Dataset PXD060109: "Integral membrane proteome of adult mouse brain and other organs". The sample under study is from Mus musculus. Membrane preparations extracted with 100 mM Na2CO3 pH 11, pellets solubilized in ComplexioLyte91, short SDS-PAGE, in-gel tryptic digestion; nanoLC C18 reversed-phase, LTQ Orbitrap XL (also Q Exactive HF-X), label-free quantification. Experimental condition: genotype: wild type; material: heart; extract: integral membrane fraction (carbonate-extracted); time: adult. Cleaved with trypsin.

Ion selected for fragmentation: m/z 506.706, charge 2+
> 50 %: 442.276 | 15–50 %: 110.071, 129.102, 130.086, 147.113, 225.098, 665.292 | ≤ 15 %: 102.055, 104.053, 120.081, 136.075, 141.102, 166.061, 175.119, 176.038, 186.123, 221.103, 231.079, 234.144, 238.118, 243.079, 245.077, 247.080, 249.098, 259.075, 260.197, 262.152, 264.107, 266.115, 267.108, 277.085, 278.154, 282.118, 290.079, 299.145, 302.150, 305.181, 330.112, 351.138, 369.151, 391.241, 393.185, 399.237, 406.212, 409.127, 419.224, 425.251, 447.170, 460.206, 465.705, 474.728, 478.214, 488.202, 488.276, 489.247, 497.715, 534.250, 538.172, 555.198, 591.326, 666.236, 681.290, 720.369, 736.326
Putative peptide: [Formyl]-M[Oxidation]TAMDNASK
Certainty: moderate, 75%
Alternative assignments: M[Oxidation]T[Formyl]AMDNASK (very weak, 15%)
From protein: ATP synthase F(1) complex subunit gamma, mitochondrial (Atp5f1c, Q91VR2)
Position in protein: 254-262
Taxon: Mus musculus
Neutral mass: 1011.397 Da
Ion assignments, taking the likeliest candidate: 129.102 -> y1-H2O; 147.113 -> y1; 665.292 -> y6; 130.086 -> y1-NH3; 736.326 -> y7; 534.250 -> y5; 234.144 -> y2; 176.038 -> b1; 104.053 -> imm. M; 259.075 -> b2-H2O; 277.085 -> b2; 330.112 -> b3-H2O; 419.224 -> y4; 305.181 -> y3